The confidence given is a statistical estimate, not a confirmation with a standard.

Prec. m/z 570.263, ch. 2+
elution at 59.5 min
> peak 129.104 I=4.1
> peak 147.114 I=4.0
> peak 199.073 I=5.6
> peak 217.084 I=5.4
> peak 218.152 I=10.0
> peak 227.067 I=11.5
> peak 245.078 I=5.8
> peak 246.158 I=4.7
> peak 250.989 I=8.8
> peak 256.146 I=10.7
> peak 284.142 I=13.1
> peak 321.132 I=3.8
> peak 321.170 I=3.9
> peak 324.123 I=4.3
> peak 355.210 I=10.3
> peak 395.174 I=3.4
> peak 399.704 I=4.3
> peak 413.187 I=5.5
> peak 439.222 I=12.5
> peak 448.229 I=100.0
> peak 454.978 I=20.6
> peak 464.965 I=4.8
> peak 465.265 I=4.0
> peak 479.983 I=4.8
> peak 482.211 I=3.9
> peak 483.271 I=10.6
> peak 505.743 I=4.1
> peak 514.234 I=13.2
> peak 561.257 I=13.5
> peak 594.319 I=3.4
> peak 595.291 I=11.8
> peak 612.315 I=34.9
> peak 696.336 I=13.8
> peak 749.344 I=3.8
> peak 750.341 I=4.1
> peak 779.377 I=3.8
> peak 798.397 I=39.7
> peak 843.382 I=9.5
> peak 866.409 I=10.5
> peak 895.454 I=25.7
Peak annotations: 147.114: y1 +K, 218.152: y2 +A, 355.210: y3 +H, 483.271: y4 +Q, 612.315: y5 +E, 798.397: y6 +W, 399.704: y6++, 895.454: y7 +P, 448.229: y7++, 505.743: y8++ +D, 245.078: b2 +ED, 129.104: y1-H2O, 595.291: y5-NH3, 439.222: y7-H2O++, 227.067: b2-H2O, 324.123: b3-H2O, 217.084: a2, 561.257: precursor-H2O++, 256.146: int(PW-CO), 284.142: int(PW), 395.174: int(PWE-H2O), 413.187: int(PWE), 749.344: int(PWEQHA)
Assignment: EDPWEQHAK
How sure: 0.99
Could also be: none
Calculated monoisotopic mass: 1138.5043 Da
Share of listed intensity explained: 74%
Observed mass: 1138.511 Da
Order not shown by the fragments: none

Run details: The biological material was derived from Homo sapiens. Enzymatic digestion was performed using trypsin. Fragmentation method: HCD.